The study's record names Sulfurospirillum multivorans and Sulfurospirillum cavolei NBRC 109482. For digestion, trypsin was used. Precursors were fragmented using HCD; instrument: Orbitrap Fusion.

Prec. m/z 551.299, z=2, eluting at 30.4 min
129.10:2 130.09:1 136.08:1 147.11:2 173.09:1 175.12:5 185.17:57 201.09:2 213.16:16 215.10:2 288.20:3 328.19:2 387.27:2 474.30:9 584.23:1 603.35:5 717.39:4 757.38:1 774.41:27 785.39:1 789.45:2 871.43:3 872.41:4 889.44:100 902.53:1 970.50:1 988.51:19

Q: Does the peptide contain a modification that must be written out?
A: No modifications to list.

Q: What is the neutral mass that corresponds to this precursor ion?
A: 1100.583 Da, which is the difference m/z − 1.00728 multiplied by 2.

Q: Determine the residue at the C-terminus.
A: Residue: arginine (R).

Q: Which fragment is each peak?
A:
y1 175.12
a2 185.17
b2 213.16
int(VD) 215.10
y2 288.20
b3 328.19
y3 387.27
y4 474.30
y5 603.35
y6 717.39
y7-NH3 757.38
y7 774.41
y8-H2O 871.43
y8-NH3 872.41
y8 889.44
y9-H2O 970.50
y9 988.51

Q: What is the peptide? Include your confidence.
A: IVDGNESVLR (very high, 99%)

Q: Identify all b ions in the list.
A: b2 and b3.

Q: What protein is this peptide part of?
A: UTP--glucose-1-phosphate uridylyltransferase (galU, A0AA86AKX8, Sulfurospirillum multivorans), residues 191 to 200.